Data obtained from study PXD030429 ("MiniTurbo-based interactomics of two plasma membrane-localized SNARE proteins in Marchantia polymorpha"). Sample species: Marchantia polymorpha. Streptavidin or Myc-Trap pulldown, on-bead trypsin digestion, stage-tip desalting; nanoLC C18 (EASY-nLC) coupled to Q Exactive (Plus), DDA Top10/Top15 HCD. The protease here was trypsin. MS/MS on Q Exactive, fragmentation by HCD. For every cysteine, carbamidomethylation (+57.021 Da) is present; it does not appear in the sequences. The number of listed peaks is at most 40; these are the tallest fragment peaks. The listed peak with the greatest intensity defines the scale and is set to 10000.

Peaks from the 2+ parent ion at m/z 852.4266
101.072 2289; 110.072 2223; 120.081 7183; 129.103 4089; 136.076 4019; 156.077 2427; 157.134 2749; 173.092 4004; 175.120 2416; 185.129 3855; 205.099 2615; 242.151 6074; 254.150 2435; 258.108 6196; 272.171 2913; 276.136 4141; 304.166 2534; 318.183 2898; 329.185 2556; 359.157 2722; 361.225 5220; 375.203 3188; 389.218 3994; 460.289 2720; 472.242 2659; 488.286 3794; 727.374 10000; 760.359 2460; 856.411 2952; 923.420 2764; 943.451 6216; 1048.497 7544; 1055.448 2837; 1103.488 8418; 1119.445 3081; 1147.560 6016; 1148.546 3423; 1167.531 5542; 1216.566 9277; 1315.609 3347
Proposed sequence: ALGFVLCSEPEQTPR
Confidence: 99%
Formula: C74H118N20O24S; Error: +2.2 ppm; Bonds covered: 10 of 14; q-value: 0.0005; Organism: Marchantia polymorpha; Precursor neutral mass: 1702.839 Da; Specificity: one end was not made by the enzyme; Order not shown by the fragments: A1-L2, P10-T13
What each peak is:
y1 175.12
y2 272.17
y6 727.37
y7 856.41
y8 943.45
y9 1103.49
y10 1216.57
y11 1315.61
y13^2+ 760.36
b2 185.13
b3 242.15
b4 389.22
b5 488.29
a2 157.13
a4 361.23
a5 460.29
int(GF) 205.10
int(EQ) 258.11
int(GFV) 304.17
int(LGF) 318.18
int(EQT) 359.16
imm Q 101.07
imm F 120.08